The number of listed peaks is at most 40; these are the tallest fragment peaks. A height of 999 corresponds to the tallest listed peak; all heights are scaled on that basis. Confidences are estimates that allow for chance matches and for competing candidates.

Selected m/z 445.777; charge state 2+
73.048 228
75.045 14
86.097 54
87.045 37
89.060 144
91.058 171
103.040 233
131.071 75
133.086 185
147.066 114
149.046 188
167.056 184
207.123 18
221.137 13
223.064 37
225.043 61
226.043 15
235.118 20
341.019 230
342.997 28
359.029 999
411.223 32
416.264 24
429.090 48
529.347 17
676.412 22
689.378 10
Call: LTFIGALR [probable, 90%]
Mods: none
Matched intensity: 4%
Cleavages seen: 3 of 7
From protein: Exportin-7, putative (PF3D7_0910100, C0H530)
Location: 845-852
Organism: Plasmodium falciparum
Measured neutral mass: 889.539 Da
Order not shown by the fragments: L1-T2, G5-R8
Labelled peaks: 416.264 y4; 529.347 y5 +I; 676.412 y6 +F; 86.097 imm L/I

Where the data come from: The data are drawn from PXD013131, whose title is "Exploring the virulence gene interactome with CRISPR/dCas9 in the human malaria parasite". The sample was sourced from Plasmodium falciparum 3D7. Formaldehyde cross-linked ring-stage parasites, nuclear chromatin sonicated, anti-HA immunoprecipitation of dCas9-3HA, on-bead trypsin/LysC digestion, C18 StageTip desalting; nanoLC-MS/MS data-dependent label-free on Q Exactive HF-X. Conditions of this sample: strain: 3D7. Digestion enzyme: trypsin. How were the spectra acquired? On Q Exactive HF-X, using HCD.